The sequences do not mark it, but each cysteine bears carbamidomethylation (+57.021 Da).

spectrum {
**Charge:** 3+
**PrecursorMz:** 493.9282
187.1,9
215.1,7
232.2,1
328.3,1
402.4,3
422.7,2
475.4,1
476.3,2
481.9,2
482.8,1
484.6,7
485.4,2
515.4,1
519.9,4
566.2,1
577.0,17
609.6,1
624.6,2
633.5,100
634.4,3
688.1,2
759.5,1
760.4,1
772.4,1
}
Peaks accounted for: y7^2+ 484.6, y8^2+ 519.9, y9^2+ 577.0, y10^2+ 633.5, b2 215.1, a2 187.1
Best hit: DVLNALEYLHHR
Confidence: strong, 90%
Other possibilities: none in contention
Modifications: none; Chemical formula: C66H102N20O19; Precursor mass error: -0.2 ppm; Backbone bonds with an ion: 4 of 11; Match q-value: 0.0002; Order not fixed by the main ion series: D1-V2, L6-R12

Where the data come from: The specimen is from Magallana gigas. Conditions of this sample: material: gill mitochondria; extract: phosphoprotein-enriched mitochondrial proteins. Proteolytic enzyme: trypsin. MS2 resolution: low (0.5 m/z tolerance).